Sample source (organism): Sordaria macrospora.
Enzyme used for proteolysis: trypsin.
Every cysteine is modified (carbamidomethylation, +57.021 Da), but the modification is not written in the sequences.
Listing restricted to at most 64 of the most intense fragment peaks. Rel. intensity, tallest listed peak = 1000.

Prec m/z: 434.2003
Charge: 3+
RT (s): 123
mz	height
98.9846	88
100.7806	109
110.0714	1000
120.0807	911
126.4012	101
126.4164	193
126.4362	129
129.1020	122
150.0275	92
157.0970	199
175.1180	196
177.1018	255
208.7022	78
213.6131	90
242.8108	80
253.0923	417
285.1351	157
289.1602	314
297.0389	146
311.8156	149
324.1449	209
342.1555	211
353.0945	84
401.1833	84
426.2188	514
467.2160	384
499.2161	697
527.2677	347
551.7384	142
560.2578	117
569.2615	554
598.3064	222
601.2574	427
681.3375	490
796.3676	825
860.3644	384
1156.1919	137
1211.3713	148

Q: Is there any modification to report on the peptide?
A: Yes. Modification entry: oxidation on M6.

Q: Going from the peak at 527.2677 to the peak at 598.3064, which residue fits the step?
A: Gap of 71.0387 observed, consistent with residue mass 71.0371 for alanine (A).

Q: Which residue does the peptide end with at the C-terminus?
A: R = arginine.

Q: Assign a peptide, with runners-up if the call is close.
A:
1) VGFHDM(ox)ATHNR	99%

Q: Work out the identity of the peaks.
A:
m/z 110.0714: immonium H
m/z 120.0807: immonium F
m/z 129.1020: a2
m/z 157.0970: b2
m/z 175.1180: y1
m/z 213.6131: y3²⁺
m/z 253.0923: internal HD
m/z 285.1351: internal FH
m/z 289.1602: y2
m/z 342.1555: internal GFH
m/z 426.2188: y3
m/z 467.2160: y8-CH4SO²⁺
m/z 499.2161: y8²⁺
m/z 527.2677: y4
m/z 569.2615: y10-CH4SO²⁺
m/z 598.3064: y5
m/z 601.2574: y10²⁺
m/z 681.3375: y6-CH4SO
m/z 796.3676: y7-CH4SO
m/z 860.3644: y7